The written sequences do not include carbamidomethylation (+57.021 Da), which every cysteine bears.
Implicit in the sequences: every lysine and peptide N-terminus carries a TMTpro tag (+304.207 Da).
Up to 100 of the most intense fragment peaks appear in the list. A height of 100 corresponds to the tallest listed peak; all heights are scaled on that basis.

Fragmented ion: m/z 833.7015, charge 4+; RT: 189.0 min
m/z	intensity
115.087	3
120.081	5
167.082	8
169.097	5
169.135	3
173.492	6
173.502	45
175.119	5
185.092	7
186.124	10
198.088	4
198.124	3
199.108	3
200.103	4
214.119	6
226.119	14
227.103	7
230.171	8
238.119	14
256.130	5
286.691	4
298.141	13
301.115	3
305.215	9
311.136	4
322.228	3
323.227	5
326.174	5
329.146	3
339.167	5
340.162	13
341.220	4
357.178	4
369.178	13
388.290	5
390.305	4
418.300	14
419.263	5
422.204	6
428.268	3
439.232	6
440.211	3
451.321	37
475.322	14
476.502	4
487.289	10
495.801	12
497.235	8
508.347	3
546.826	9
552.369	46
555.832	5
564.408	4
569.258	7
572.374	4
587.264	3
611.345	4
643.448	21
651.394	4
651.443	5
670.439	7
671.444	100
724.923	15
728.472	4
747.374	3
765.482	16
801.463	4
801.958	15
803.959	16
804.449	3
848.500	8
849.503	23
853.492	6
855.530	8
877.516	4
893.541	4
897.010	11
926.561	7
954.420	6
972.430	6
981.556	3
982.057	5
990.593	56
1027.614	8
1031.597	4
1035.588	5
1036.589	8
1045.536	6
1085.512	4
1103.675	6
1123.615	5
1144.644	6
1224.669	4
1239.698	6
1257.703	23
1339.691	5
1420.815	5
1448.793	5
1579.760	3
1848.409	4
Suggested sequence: LGPVPSATTEPAEAQSATSELPQNVTK (prob. 0.99)
Calculated monoisotopic mass: 3330.7804 Da | Precursor mass error: -1.1 ppm | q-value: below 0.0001 | Protein's organism: Mus musculus | Measured neutral mass: 3330.777 Da
Fragment annotation: 167.082 = int(PS-H2O), 169.097 = int(PA), 185.092 = int(PS), 186.124 = int(NV-CO), 198.124 = int(PQ-CO), 199.108 = int(EP-CO), 200.103 = int(AQ), 214.119 = int(NV), 226.119 = int(PQ), 227.103 = int(EP), 238.119 = int(PSA-H2O), 256.130 = int(PSA), 298.141 = int(EPA), 305.215 = cleaved tag, 311.136 = int(EAQ-H2O), 329.146 = int(EAQ), 340.162 = int(PQN), 357.178 = int(PSAT), 369.178 = int(PAEA), 390.305 = a1, 418.300 = b1, 439.232 = int(PQNV), 451.321 = y1, 475.322 = b2, 487.289 = y6-NH3++, 495.801 = y6++, 497.235 = int(PAEAQ), 552.369 = y2, 572.374 = b3, 643.448 = a4, 651.443 = y3, 671.444 = b4, 765.482 = y4, 855.530 = b6, 893.541 = y5, 926.561 = b7, 990.593 = y6, 1027.614 = b8, 1103.675 = y7, 1239.698 = b10-H2O, 1257.703 = b10

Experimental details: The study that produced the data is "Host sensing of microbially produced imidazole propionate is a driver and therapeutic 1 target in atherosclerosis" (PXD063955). Sample source (organism): Mus musculus. The digesting enzyme was trypsin. The spectra come from Orbitrap Fusion, and fragmentation was by HCD.